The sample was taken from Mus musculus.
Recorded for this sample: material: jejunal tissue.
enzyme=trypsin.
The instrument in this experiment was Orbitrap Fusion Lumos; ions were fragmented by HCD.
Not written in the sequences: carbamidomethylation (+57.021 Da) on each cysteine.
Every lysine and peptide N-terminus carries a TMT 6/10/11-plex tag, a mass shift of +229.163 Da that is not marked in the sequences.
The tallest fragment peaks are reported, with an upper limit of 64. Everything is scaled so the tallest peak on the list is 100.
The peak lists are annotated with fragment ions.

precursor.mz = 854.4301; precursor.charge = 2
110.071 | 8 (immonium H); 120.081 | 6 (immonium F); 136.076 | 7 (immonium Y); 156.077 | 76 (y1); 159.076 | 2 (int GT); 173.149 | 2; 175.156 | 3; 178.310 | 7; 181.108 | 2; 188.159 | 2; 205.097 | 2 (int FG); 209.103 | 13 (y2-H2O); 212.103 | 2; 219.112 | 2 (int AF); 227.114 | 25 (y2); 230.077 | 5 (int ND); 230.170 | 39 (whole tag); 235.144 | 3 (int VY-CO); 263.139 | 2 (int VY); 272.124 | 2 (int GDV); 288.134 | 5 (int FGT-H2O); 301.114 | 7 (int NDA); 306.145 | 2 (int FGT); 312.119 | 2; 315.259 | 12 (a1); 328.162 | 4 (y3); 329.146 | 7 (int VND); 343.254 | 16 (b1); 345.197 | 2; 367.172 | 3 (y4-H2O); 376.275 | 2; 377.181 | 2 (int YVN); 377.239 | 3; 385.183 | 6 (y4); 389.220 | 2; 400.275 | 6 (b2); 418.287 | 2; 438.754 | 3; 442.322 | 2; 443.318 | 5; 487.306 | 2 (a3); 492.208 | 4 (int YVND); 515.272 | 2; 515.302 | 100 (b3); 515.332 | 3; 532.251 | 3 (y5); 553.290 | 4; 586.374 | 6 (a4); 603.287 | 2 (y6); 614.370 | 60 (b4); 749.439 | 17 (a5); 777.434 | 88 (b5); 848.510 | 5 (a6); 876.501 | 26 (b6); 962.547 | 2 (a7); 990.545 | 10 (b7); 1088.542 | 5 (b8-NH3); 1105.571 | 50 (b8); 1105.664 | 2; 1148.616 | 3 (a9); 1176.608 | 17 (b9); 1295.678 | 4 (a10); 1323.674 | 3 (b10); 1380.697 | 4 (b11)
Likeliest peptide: LGDVYVNDAFGTAH, firm
Share of listed intensity explained: 93%
Cleavages seen: 13 of 13
Neutral mass: 1706.846 Da
Peptide ends: one end was not made by the enzyme
Order not shown by the fragments: none